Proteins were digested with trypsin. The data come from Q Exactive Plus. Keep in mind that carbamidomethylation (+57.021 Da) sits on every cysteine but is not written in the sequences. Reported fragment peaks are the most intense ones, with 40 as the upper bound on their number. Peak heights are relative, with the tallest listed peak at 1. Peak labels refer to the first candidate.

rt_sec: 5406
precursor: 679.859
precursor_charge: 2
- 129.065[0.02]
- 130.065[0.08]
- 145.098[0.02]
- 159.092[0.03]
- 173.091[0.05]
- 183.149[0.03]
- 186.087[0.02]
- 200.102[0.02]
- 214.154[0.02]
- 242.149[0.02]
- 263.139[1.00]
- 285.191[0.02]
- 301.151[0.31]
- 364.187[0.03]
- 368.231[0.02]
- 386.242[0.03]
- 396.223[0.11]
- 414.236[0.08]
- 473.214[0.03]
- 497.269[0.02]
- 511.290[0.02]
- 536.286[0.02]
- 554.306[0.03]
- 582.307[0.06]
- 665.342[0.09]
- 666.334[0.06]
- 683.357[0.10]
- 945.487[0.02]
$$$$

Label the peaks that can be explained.
m/z 263.139: y2
m/z 301.151: b3
m/z 396.223: b4-H2O
m/z 414.236: b4
m/z 582.307: int PIGQW
m/z 173.091: b2
m/z 159.092: Imm-W
m/z 473.214: int GQWT
m/z 364.187: y3
m/z 386.242: a4
m/z 145.098: a2
m/z 511.290: b5
m/z 242.149: int QI
m/z 200.102: int AQ
m/z 214.154: int QI-CO
m/z 945.487: y8
m/z 186.087: int GQ

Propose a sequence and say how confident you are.
  TAQIPIGQWTPF | 0.99